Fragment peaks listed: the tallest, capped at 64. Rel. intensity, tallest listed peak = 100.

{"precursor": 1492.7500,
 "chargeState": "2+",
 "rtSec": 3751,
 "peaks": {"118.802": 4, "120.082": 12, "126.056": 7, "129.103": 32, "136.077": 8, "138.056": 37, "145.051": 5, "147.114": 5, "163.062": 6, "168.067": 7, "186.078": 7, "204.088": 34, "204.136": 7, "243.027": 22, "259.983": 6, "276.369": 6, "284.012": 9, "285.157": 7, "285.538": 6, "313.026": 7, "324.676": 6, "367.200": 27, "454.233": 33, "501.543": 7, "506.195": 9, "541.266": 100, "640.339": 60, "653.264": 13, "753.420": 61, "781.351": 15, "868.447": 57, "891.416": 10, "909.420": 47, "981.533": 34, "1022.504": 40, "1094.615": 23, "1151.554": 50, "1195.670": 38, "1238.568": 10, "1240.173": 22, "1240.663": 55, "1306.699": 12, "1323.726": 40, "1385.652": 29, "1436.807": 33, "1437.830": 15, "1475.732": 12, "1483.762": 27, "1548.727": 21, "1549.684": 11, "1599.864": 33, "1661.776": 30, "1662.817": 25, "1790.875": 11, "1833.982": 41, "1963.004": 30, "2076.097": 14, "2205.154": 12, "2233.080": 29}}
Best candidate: GFGEDFKQLESFYIQTLLDIVSSYGK, probability 0.90
Formula: C139H206N30O43
Mass error: -0.0 ppm
Intensity explained: 74%
Protein match: Beta-hexosaminidase subunit alpha (HEXA, P06865)
Species: Homo sapiens
Measured neutral mass: 2983.485 Da
Order not shown by the fragments: G1-D5
Assigned peaks: 147.114 is y1, 204.136 is y2, 367.200 is y3, 454.233 is y4, 541.266 is y5, 640.339 is y6, 753.420 is y7, 868.447 is y8, 981.533 is y9, 1094.615 is y10, 1195.670 is y11, 1323.726 is y12, 1436.807 is y13, 1599.864 is y14, 1833.982 is y16, 1963.004 is y17, 2076.097 is y18, 1240.173 is y21 2+, 506.195 is b5, 653.264 is b6, 781.351 is b7, 909.420 is b8, 1022.504 is b9, 1151.554 is b10, 1238.568 is b11, 1385.652 is b12, 1548.727 is b13, 1661.776 is b14, 129.103 is y1-H2O, 1306.699 is y12-NH3, 891.416 is b8-H2O, 1483.762 is p-H2O 2+, 120.082 is imm F, 136.077 is imm Y

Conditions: Sample: Homo sapiens. Protein digestion was performed with trypsin. Fragmentation type: HCD.